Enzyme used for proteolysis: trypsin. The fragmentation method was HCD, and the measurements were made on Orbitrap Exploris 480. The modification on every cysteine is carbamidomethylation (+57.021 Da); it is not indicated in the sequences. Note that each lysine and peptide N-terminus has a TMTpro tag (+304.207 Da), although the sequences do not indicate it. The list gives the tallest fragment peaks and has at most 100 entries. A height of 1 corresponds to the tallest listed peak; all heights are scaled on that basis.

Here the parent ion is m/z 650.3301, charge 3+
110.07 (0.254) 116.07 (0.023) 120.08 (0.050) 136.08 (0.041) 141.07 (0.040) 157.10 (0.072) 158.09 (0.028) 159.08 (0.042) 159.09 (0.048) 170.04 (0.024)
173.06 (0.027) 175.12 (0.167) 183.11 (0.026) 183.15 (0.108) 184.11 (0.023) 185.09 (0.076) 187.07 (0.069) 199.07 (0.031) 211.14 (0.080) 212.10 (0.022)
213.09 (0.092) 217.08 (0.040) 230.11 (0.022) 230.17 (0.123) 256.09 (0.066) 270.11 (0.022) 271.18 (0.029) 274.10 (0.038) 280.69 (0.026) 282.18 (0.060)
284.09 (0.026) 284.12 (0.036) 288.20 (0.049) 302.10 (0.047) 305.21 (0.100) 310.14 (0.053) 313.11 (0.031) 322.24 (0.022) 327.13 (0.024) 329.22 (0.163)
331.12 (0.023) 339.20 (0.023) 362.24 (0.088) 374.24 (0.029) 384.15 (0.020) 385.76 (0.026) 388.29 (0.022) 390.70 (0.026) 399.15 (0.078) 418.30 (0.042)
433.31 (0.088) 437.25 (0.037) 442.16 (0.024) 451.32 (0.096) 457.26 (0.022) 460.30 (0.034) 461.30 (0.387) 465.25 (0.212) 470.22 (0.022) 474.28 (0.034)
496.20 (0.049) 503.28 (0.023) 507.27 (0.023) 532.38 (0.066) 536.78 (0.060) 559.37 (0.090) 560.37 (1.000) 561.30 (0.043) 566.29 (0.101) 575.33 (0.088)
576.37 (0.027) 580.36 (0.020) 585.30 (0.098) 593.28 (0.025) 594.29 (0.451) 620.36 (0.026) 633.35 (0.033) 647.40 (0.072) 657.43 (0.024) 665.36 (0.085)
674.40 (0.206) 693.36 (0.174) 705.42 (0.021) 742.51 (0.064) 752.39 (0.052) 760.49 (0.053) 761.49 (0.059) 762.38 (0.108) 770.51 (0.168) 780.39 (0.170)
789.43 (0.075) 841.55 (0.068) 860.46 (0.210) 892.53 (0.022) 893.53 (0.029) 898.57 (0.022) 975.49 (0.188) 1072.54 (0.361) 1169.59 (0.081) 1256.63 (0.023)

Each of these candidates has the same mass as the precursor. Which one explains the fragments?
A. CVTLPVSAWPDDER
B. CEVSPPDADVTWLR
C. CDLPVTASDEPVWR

Best fit: B

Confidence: 99%
Marked peaks:
| m/z | ion |
|---|---|
| 175.12 | y1 |
| 288.20 | y2 |
| 474.28 | y3 |
| 575.33 | y4 |
| 674.40 | y5 |
| 789.43 | y6 |
| 860.46 | y7 |
| 975.49 | y8 |
| 1072.54 | y9 |
| 536.78 | y9^2+ |
| 1169.59 | y10 |
| 585.30 | y10^2+ |
| 1256.63 | y11 |
| 465.25 | b1 |
| 594.29 | b2 |
| 693.36 | b3 |
| 780.39 | b4 |
| 158.09 | y1-NH3 |
| 271.18 | y2-NH3 |
| 457.26 | y3-NH3 |
| 762.38 | b4-H2O |
| 437.25 | a1 |
| 566.29 | a2 |
| 665.36 | a3 |
| 752.39 | a4 |
| 284.12 | internal PDA |
| 302.10 | internal DAD |
| 310.14 | internal PPD |
| 399.15 | internal PDAD |
| 496.20 | internal PPDAD |
| 159.09 | immonium W |
| 305.21 | tag ion |